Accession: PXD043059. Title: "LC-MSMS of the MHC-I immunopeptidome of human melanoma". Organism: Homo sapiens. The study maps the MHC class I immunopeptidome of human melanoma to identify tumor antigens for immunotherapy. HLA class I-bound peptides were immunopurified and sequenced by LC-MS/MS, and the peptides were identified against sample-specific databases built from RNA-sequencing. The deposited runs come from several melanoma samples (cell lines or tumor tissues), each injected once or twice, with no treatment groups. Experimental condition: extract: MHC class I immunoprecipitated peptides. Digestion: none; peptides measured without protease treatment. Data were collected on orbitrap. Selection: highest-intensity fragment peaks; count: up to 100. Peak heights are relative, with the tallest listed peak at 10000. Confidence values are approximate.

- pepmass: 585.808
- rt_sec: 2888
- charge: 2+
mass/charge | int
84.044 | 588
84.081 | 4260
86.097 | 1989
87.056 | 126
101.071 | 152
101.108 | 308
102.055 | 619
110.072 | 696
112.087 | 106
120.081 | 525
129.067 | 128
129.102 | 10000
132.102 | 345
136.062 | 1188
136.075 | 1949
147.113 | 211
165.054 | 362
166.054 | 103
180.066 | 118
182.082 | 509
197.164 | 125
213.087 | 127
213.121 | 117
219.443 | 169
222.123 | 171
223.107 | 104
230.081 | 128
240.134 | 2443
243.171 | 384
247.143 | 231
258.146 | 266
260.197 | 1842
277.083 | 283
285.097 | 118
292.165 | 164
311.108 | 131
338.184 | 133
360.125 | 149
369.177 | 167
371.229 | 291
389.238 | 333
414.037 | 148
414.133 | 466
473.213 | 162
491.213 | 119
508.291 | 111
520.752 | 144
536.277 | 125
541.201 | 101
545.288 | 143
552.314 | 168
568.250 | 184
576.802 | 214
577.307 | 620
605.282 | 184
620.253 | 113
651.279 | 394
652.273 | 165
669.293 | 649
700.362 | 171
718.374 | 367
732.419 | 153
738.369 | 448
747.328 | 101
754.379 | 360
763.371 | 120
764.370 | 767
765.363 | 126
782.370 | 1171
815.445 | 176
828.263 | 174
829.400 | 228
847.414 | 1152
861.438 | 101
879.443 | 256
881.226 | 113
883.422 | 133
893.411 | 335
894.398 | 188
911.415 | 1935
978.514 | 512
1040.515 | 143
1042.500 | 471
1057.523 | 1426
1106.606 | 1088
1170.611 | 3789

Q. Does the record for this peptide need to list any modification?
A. Yes, report oxidation on M3.

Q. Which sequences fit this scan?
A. KYM(ox)ETIEKL
Confidence: 0.99
Alternative assignments: none

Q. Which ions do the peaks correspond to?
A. 84.081: immonium K-17; 1170.611: precursor; 86.097: immonium L/I; 136.075: immonium Y; 911.415: b7; 260.197: y2; 782.370: b6; 847.414: b7-64; 764.370: b6-18; 669.293: b5; 102.055: immonium E; 84.044: immonium E-18; 978.514: y8-64; 1042.500: y8; 651.279: b5-18; 243.171: y2-17; 718.374: b6-64; 754.379: a6; 132.102: y1; 893.411: b7-18; 389.238: y3; 101.108: a1; 371.229: y3-18; 879.443: y7; 576.802: precursor-18^2; 894.398: b7-17; 568.250: b4; 815.445: y7-64; 652.273: b5-17; 292.165: b2; 732.419: y6; 883.422: a7; 765.363: b6-17; 491.213: M(ox)ETI internal; 861.438: y7-18

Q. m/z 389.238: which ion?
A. The annotation at m/z 389.238 is y3, which stands for the last 3 residues (EKL), charge 1+.

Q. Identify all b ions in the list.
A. b2, b4, b5, b6 and b7.

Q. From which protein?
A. Protein phosphatase 1 regulatory subunit 21 (PPP1R21, Q6ZMI0), residues 164 to 172.